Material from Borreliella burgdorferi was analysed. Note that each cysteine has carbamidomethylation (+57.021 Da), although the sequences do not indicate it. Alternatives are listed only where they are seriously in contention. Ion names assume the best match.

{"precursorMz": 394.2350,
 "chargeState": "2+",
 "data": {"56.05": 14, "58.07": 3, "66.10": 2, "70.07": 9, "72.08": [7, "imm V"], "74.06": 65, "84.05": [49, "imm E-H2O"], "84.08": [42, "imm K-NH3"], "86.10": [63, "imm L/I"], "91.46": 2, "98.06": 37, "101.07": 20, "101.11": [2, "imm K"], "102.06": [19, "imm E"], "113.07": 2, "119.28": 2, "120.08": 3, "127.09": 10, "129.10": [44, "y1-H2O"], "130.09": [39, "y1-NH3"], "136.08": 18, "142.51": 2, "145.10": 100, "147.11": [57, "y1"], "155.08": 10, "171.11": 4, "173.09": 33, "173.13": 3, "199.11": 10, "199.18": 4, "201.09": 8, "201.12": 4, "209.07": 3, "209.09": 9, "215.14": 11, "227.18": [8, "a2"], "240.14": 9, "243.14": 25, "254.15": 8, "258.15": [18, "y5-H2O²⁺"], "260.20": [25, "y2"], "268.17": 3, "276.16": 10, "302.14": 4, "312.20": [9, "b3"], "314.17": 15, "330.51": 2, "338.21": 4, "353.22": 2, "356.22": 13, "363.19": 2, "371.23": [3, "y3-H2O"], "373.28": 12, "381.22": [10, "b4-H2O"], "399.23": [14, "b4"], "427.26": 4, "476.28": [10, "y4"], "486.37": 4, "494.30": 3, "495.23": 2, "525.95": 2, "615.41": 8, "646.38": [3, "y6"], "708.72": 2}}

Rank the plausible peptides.
1) (ac)-VLGSEIK, probability 0.99

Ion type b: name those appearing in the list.
b3 and b4.

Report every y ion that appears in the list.
y1, y2, y4 and y6.

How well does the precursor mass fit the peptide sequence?
Taking 394.2316 as the calculated m/z, the error equals +8.5 ppm.

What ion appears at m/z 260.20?
Peak at m/z 260.20, assigned y2: the last 2 residues (IK), charge 1+.